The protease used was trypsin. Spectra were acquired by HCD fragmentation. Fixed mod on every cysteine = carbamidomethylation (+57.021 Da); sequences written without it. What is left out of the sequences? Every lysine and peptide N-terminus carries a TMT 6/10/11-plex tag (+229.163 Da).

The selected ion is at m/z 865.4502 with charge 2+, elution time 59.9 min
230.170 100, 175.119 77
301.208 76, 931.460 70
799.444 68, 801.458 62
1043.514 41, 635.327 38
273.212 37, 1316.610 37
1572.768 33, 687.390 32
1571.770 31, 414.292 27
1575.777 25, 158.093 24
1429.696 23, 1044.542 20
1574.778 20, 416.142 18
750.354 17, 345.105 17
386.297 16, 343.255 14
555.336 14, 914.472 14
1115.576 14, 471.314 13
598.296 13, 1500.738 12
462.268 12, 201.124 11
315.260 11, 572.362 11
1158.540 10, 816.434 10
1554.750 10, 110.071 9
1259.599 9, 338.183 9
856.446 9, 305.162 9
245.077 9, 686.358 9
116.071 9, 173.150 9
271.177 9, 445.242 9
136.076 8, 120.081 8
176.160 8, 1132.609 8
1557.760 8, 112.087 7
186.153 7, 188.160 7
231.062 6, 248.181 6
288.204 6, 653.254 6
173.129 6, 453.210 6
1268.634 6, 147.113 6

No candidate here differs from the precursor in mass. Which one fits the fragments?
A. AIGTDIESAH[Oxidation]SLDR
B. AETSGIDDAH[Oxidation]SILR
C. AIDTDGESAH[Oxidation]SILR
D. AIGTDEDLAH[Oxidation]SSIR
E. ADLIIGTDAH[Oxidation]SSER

Selected: D, AIGTDEDLAH[Oxidation]SSIR. Matched b and y ions: 11 for A, 4 for B, 8 for C, 21 for D and 3 for E.

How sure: 0.90
Annotated peaks: 175.119 -> y1, 288.204 -> y2, 462.268 -> y4, 686.358 -> y6, 799.444 -> y7, 914.472 -> y8, 1043.514 -> y9, 1158.540 -> y10, 1259.599 -> y11, 1316.610 -> y12, 1429.696 -> y13, 301.208 -> b1, 414.292 -> b2, 471.314 -> b3, 572.362 -> b4, 687.390 -> b5, 816.434 -> b6, 931.460 -> b7, 1044.542 -> b8, 1115.576 -> b9, 1268.634 -> b10, 158.093 -> y1-NH3, 271.177 -> y2-NH3, 445.242 -> y4-NH3, 598.296 -> y5-NH3, 273.212 -> a1, 386.297 -> a2, 856.446 -> parent-H2O++, 173.129 -> int(SI-CO), 201.124 -> int(SI), 245.077 -> int(DE), 338.183 -> int(LAH[Oxidation]), 453.210 -> int(DLAH[Oxidation]), 110.071 -> imm(H), 112.087 -> imm(R-NH3), 230.170 -> tag ion